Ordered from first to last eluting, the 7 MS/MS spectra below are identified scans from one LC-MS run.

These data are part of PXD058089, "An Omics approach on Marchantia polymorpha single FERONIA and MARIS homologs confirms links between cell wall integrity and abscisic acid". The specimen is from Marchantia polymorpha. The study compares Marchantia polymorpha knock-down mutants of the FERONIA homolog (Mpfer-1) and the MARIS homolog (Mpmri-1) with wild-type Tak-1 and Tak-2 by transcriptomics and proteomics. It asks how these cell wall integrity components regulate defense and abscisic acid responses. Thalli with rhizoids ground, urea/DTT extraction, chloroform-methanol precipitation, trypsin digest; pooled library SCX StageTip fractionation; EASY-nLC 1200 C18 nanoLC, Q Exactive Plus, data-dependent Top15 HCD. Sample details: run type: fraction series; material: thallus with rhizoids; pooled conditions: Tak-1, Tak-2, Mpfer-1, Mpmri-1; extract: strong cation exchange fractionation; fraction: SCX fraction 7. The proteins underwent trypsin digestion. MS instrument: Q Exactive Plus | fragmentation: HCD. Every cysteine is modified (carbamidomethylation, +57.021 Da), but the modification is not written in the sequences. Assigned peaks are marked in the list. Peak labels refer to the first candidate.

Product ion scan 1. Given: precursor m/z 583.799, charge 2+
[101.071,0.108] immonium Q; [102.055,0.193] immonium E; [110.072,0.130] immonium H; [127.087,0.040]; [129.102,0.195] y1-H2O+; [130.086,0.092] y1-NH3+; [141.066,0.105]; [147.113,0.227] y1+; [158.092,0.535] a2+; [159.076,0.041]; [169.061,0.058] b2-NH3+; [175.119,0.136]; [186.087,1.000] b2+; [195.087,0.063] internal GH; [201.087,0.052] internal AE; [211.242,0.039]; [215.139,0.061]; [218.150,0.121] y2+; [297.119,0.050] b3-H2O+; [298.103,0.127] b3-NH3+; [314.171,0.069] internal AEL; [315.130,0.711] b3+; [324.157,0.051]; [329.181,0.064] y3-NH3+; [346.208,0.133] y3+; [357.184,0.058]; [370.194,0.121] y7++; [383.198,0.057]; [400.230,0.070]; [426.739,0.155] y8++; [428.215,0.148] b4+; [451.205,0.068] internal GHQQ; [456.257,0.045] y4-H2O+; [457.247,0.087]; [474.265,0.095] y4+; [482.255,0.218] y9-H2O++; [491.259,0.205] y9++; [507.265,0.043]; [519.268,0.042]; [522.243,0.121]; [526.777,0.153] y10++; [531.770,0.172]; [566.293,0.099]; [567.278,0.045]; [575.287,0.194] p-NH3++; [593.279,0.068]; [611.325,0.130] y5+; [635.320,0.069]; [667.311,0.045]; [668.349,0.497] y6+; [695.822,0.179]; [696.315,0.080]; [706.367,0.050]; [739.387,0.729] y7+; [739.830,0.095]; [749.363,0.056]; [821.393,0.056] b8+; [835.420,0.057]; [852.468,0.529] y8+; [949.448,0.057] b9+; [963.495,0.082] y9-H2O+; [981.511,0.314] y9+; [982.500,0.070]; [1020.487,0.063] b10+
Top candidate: NAELAGHQQAK
Match probability: 99%
Explained intensity: 79% | Cleavages seen: 10 of 10

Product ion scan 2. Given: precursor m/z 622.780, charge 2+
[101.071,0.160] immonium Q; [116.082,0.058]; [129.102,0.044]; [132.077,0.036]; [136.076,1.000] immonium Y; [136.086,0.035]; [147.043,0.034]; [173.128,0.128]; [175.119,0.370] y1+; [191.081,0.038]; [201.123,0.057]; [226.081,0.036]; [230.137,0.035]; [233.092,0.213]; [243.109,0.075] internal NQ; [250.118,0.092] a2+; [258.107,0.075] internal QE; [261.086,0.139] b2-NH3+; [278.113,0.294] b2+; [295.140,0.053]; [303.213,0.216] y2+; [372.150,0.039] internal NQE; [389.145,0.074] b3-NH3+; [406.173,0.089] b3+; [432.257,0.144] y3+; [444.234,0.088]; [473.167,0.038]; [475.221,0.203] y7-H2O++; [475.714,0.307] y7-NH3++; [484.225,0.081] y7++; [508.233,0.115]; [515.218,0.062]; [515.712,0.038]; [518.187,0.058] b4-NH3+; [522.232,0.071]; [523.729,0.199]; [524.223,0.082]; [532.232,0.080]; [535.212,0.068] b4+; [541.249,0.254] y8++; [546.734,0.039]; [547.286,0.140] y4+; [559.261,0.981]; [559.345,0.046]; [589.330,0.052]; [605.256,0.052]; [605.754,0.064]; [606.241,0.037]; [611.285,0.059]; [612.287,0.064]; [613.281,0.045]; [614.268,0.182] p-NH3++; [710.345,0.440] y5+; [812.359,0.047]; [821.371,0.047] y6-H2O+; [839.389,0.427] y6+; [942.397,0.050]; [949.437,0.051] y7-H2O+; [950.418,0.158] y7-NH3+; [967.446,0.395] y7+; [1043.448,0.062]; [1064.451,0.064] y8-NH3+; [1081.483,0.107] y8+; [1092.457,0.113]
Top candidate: YNQEYDEKR
Match probability: 99%
Explained intensity: 64% | Cleavages seen: 8 of 8

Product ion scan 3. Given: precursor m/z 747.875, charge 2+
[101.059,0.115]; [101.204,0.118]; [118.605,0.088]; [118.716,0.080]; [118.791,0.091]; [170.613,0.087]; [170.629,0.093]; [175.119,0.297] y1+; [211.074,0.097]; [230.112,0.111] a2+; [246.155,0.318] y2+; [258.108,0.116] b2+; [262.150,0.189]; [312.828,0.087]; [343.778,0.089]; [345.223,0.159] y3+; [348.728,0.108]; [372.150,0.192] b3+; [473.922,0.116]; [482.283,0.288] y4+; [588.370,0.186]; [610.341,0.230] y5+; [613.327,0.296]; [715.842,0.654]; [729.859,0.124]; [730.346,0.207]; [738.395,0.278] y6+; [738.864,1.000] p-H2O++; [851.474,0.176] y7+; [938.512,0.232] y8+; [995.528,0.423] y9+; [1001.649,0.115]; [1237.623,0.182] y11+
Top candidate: QENQGSIQQHVAR
Match probability: 99%
Explained intensity: 58% | Cleavages seen: 11 of 12

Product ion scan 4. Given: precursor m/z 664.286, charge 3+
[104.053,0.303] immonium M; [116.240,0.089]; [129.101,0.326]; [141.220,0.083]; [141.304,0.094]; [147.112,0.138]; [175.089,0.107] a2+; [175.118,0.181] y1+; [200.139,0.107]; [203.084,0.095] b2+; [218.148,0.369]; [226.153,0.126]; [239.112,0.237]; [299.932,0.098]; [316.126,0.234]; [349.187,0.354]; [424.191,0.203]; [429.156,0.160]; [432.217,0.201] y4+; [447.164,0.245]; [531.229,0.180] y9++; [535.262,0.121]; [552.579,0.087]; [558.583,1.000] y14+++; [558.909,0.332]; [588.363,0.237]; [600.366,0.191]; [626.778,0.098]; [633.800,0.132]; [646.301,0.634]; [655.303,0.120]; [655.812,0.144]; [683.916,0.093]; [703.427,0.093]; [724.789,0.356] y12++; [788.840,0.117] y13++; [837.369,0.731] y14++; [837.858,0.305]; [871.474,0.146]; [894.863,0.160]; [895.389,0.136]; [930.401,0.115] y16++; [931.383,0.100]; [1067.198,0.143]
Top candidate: MADPKEEEQRDDDAGER
Match probability: 90%
Explained intensity: 36% | Cleavages seen: 8 of 16

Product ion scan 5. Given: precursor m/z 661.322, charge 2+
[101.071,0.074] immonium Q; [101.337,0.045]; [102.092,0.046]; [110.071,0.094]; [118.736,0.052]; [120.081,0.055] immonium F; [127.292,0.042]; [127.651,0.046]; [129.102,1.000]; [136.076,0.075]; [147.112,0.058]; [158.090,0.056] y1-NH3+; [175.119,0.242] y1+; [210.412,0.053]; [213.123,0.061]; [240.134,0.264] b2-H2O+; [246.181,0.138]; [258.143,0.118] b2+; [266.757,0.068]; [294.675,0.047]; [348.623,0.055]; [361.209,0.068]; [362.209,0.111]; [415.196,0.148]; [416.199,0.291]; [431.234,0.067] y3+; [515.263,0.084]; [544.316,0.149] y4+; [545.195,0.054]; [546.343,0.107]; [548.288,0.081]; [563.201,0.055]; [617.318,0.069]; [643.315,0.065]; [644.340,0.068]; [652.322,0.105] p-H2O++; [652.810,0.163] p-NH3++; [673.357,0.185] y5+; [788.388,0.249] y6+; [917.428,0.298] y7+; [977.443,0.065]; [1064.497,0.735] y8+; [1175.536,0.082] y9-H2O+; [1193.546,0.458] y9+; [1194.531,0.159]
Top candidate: KEFEDELQQR
Match probability: 99%
Explained intensity: 50% | Cleavages seen: 8 of 9

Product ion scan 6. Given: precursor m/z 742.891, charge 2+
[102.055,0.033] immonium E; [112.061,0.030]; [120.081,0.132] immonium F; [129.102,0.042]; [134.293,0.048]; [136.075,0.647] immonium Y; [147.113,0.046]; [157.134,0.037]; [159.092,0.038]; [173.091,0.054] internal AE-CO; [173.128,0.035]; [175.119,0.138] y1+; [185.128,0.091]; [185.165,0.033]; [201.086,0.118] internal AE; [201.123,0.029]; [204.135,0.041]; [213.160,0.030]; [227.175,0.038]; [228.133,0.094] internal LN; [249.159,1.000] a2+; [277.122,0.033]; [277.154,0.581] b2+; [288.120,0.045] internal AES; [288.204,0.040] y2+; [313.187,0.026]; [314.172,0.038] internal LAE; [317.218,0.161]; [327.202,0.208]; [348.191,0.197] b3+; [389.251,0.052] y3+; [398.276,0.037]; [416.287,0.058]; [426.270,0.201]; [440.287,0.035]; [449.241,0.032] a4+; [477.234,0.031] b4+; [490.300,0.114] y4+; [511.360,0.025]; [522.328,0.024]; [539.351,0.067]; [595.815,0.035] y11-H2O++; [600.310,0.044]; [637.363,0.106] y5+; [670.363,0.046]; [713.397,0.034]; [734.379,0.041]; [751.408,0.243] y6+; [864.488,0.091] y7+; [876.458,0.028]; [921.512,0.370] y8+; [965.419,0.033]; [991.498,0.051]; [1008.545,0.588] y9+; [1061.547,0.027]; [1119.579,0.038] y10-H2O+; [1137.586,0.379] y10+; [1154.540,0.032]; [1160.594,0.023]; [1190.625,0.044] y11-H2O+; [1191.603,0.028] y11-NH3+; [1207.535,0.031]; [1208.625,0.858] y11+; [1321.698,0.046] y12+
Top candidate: YLAESGLNFTTIR
Match probability: 99%
Explained intensity: 77% | Cleavages seen: 12 of 12
Probably mixed in: LAFYDYIGNNPAK/2 at m/z 743.37, with y1+ (147.11); b2+ (185.13); y6+ (600.31); y7+ (713.40); y8+ (876.46); y10+ (1154.54)

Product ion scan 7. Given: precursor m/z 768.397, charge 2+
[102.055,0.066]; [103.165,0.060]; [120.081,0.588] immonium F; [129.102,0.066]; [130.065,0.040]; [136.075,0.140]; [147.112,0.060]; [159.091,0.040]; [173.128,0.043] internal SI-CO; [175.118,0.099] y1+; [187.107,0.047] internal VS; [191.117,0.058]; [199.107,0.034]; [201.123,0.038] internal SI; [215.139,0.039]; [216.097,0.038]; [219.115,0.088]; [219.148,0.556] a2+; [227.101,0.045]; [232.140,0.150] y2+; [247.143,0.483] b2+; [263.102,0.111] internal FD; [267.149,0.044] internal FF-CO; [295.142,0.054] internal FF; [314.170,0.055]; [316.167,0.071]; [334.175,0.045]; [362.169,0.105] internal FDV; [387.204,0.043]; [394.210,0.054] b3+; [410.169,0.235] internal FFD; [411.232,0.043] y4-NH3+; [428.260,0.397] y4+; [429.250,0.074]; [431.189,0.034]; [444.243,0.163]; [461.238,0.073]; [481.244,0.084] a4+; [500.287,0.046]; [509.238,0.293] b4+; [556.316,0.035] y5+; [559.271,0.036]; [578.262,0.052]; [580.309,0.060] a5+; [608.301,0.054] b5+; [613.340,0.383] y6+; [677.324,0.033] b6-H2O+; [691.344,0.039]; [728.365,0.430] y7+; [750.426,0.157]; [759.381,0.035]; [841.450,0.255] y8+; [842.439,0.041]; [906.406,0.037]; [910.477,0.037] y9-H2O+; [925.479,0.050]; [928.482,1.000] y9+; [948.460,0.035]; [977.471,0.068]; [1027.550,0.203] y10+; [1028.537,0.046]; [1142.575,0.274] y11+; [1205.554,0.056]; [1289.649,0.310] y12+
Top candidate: VFFDVSIDGQPVGR
Match probability: 99%
Explained intensity: 76% | Cleavages seen: 11 of 13